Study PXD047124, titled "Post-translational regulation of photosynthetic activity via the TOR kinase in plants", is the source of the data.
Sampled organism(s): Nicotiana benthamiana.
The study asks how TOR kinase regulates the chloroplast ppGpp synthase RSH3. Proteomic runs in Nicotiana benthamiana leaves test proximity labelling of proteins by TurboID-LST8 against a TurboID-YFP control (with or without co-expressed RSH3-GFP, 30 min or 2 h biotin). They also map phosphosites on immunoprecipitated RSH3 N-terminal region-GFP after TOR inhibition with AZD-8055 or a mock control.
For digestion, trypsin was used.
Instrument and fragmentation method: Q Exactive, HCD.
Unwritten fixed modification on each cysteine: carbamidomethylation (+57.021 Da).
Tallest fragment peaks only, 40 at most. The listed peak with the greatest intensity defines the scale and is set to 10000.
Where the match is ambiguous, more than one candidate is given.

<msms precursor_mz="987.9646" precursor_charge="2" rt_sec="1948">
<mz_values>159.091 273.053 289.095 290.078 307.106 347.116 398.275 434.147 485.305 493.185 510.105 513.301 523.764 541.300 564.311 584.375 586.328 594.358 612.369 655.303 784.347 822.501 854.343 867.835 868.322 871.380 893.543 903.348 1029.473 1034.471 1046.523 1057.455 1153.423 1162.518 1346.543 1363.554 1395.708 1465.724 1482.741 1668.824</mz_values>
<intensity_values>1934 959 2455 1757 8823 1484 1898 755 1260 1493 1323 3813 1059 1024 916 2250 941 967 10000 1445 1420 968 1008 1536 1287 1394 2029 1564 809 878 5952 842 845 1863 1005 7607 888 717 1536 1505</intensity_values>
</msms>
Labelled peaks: {"307.106": "y2 +CQ", "493.185": "y3 +W", "1153.423": "y10", "1363.554": "y12 +PL", "513.301": "b5", "612.369": "b6 +V", "822.501": "b8 +PL", "893.543": "b9 +A", "1395.708": "b14", "1482.741": "b15 +S", "1668.824": "b16 +W", "289.095": "y2-H2O", "290.078": "y2-NH3", "594.358": "b6-H2O", "1465.724": "b15-NH3", "485.305": "a5", "584.375": "a6", "347.116": "int. WC", "398.275": "int. KGLV", "434.147": "int. SWC", "159.091": "imm. W"}
Call: VDKGLVPLAGSNDESWCQ
Estimated confidence: probable
Alternative assignments: none found
Modifications: only the fixed ones | Molecular formula: C84H131N23O30S | Matched intensity: 67% | Bond coverage: 7 of 17 | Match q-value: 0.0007 | Peptide ends: one end was not made by the enzyme | Residues whose order the peaks leave open: V1-L5, P7-L8, G10-E14, C17-Q18